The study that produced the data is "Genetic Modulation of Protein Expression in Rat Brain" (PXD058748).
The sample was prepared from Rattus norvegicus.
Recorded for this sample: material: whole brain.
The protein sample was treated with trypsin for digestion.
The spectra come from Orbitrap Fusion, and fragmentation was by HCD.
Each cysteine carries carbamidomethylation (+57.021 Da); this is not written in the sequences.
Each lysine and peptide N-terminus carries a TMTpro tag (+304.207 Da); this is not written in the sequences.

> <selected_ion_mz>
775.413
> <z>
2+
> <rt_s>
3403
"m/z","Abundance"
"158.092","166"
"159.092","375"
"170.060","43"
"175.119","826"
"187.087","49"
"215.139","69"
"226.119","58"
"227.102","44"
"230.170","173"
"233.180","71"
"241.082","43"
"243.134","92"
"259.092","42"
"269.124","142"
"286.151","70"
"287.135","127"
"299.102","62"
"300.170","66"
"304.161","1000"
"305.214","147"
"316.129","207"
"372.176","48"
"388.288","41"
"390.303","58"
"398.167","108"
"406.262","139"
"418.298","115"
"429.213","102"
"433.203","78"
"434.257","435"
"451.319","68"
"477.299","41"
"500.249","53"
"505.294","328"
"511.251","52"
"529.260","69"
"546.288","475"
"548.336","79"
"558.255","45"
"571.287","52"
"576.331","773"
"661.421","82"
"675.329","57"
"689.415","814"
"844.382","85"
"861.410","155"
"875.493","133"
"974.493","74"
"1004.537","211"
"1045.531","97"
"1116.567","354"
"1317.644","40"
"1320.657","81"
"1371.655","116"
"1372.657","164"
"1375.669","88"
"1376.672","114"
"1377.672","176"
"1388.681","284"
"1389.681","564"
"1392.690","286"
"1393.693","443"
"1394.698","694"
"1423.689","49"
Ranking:
* EAAIWELEER	almost certain
Elemental formula: C63[13C]7H109N15[15N]2O22
Theoretical neutral mass: 1548.8109 Da
Share of listed intensity explained: 65%
Order not shown by the fragments: none
Ions assigned: y1-NH3 158.092; imm. W 159.092; y1 175.119; EL-CO internal 215.139; EE-H2O internal 241.082; EL internal 243.134; EE internal 259.092; y2-H2O 286.151; y2-NH3 287.135; IW internal 300.170; y2 304.161; cleaved tag 305.214; WE internal 316.129; ELE internal 372.176; a1 406.262; IWE internal 429.213; y3 433.203; b1 434.257; a2 477.299; AIWE internal 500.249; b2 505.294; y4-NH3 529.260; y4 546.288; a3 548.336; WELE internal 558.255; b3 576.331; a4 661.421; y5 675.329; b4 689.415; y6-NH3 844.382; y6 861.410; b5 875.493; y7 974.493; b6 1004.537; y8 1045.531; y9 1116.567